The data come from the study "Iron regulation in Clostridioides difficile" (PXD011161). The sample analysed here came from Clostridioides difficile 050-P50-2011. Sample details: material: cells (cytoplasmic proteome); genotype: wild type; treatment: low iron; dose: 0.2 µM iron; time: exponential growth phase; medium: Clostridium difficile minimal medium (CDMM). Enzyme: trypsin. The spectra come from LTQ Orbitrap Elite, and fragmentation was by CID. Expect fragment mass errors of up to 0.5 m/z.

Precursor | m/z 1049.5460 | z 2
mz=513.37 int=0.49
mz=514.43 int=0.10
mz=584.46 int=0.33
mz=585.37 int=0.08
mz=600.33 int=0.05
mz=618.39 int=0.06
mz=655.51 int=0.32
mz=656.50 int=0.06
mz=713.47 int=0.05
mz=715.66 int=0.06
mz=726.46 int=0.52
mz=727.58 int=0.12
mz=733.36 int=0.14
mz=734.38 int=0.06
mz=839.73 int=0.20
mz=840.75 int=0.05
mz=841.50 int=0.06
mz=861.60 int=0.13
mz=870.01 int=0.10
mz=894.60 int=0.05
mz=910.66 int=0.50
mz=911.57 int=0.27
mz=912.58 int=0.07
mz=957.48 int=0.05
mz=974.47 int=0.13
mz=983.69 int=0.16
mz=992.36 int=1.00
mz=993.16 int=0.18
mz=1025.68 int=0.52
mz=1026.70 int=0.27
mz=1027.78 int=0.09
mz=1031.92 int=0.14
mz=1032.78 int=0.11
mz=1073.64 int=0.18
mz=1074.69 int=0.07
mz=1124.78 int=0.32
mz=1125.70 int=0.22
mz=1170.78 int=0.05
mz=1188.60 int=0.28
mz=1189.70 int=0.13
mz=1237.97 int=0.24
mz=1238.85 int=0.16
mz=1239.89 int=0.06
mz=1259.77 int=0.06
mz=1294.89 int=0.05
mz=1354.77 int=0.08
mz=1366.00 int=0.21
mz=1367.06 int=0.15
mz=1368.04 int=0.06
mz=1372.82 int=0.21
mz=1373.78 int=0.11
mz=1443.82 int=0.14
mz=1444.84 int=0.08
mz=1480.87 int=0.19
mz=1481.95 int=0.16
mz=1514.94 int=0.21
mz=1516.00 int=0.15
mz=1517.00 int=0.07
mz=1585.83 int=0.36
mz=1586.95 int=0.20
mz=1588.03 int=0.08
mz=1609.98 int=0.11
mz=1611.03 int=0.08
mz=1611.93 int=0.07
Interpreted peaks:
y_5: 513.37
y_6: 584.46
y_7: 655.51
y_8: 726.46
y_9: 839.73
y_10: 910.66
y_11: 1025.68
y_12: 1124.78
y_13: 1237.97
y_14: 1366.00
y_15: 1480.87
y_16: 1609.98
y_20^2: 992.36
b_6: 618.39
b_7: 733.36
b_8: 861.60
b_9: 974.47
b_10: 1073.64
b_11: 1188.60
b_12: 1259.77
b_13: 1372.82
b_14: 1443.82
b_15: 1514.94
b_16: 1585.83
b_6-H2O: 600.33
b_9-NH3: 957.48
b_11-H2O: 1170.78
b_13-H2O: 1354.77
y_5 isotope: 514.43
y_6 isotope: 585.37
y_7 isotope: 656.50
y_8 isotope: 727.58
b_7 isotope: 734.38
y_9 isotope: 840.75
y_10 isotope: 911.57
y_11 isotope: 1026.70
b_10 isotope: 1074.69
y_12 isotope: 1125.70
b_11 isotope: 1189.70
y_13 isotope: 1238.85
y_14 isotope: 1367.06
b_13 isotope: 1373.78
b_14 isotope: 1444.84
y_15 isotope: 1481.95
b_15 isotope: 1516.00
b_16 isotope: 1586.95
y_16 isotope: 1611.03
Leading candidate: DGSTKEDQLVDALAAAPIAGR
Posterior probability: 99%
Theoretical neutral mass: 2097.0702 Da
Error: +3.4 ppm
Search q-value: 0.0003
Source protein: Precursor of the S-layer proteins (slpA, Q183M8)
Organism: Clostridioides difficile